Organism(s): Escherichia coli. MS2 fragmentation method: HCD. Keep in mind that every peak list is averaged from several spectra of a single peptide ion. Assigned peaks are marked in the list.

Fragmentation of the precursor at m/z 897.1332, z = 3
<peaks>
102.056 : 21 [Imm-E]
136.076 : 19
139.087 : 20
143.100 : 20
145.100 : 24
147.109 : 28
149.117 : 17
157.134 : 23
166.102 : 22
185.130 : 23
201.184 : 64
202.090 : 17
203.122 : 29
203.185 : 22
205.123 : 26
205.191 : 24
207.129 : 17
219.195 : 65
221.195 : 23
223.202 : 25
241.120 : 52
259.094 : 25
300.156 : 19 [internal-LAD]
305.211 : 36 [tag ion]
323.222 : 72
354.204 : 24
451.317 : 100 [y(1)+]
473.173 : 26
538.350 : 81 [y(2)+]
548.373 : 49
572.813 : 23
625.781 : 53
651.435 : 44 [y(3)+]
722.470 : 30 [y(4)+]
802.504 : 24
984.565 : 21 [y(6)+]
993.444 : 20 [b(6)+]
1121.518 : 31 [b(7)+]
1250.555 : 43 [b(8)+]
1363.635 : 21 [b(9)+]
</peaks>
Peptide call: [iTRAQ8plex]-C[Pyro-carbamidomethyl]DITSEQELSALADFAISK[iTRAQ8plex]
Assignment confidence: secure
Intensity explained: 35%; Bonds covered: 9 of 18; Order taken from the database: C1-E6, S10-A13, D14-F15